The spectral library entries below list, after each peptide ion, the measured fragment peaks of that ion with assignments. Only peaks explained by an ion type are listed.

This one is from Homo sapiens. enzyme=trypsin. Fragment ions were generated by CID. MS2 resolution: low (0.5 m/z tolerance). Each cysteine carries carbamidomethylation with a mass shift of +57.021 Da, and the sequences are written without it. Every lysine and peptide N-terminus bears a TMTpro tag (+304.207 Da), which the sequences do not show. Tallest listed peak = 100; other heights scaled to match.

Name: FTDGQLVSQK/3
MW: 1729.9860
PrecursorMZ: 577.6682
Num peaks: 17
333.6 8 y3 2+
383.2 13 y4 2+
451.3 95 y1
483.7 51 b6 2+
533.3 100 b7 2+
562.2 21 y2-NH3
563.3 8 y2-NH3 M+1
571.7 23 prec-H2O 3+
640.8 21 b9 2+ or y9 2+
649.3 7 y3-NH3
666.4 67 y3
667.3 15 y3 M+1
765.4 10 y4
853.4 11 b5
966.4 15 b6
967.4 10 b6 M+1
1065.6 7 b7
Probability: 99%

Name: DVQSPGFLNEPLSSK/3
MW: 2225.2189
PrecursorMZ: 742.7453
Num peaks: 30
418.2 49 y5 2+
451.3 61 y1
452.2 19 y1 M+1
518.2 8 b7 2+
538.3 41 y2
539.3 9 y2 M+1
625.4 39 y3
626.4 14 y3 M+1
647.4 19 b3
648.3 8 b3 M+1
696.3 52 b10 2+
716.3 14 b4-H2O
721.4 8 y4-NH3
734.4 58 b4
735.4 18 b4 M+1
790.8 10 y12 2+
801.4 15 b12 2+
835.5 100 y5
836.6 52 y5 M+1
844.9 8 b13 2+
871.4 7 b6-NH3
888.4 12 b6
888.9 12 b14 2+
964.5 9 y6
1035.5 14 b7
1036.5 8 b7 M+1
1078.5 8 y7
1148.6 11 b8
1391.7 27 b10
1392.7 24 b10 M+1
Probability: 99%

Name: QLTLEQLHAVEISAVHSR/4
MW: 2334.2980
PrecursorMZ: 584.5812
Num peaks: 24
262.2 10 y2
399.2 60 y3
400.2 16 y3 M+1
433.2 26 b1
498.3 39 y4
534.8 9 y10 2+
546.4 25 b2
569.3 34 y5
570.3 17 y5 M+1
603.3 32 y11 2+
629.4 20 b3-H2O
647.4 29 b3
656.3 55 y6
657.3 18 y6 M+1
659.8 8 y12 2+
669.8 11 b9 2+
719.4 24 b10 2+
724.0 14 y13 2+
760.5 15 b4
783.9 100 b11 2+
840.9 34 b12 2+
844.9 12 y15 2+
889.5 9 b5
898.4 9 y8
Probability: 99%

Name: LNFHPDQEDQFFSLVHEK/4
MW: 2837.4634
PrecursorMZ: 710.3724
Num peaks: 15
359.2 43 y3 2+
451.2 100 y1
452.2 22 y1 M+1
532.3 16 b2
562.3 23 y2-H2O
580.3 46 y2
675.2 43 y14 3+
679.4 48 b3
717.4 30 y3
718.4 17 y3 M+1
765.3 19 b10 2+
816.4 65 y4 or b4
838.5 21 b11 2+
842.4 24 y11 2+
1011.9 22 y14 2+ or b14 2+
Probability: 99%

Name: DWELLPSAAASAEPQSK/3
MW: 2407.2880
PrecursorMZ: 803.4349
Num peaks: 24
382.2 14 y4 2+
451.3 29 y1
452.2 6 y1 M+1
538.4 11 y2
599.8 11 b8-H2O 2+
608.9 9 b8 2+
644.3 27 b9 2+
666.4 15 y3
667.3 7 y3 M+1
679.8 26 b10 2+
714.3 9 b11-H2O 2+
723.4 8 b11 2+
749.8 31 b12-H2O 2+
759.4 9 b12 2+
763.5 100 y4
764.5 20 y4 M+1
772.0 7 y13-H2O 2+
848.3 7 b4
892.5 26 y5
961.5 63 b5
962.5 19 b5 M+1
963.5 11 y6
979.4 9 b16 2+
1645.8 12 b13
Probability: 99%

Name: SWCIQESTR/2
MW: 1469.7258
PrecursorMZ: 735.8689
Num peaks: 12
363.1 28 y3
392.2 22 b1
578.3 21 b2
710.3 17 a3
715.3 38 y6-H2O
726.8 100 prec-H2O 2+
851.4 35 b4
893.4 20 y7
979.4 29 b5
1079.5 47 y8
1080.5 19 y8 M+1
1108.5 58 b6
Probability: 98%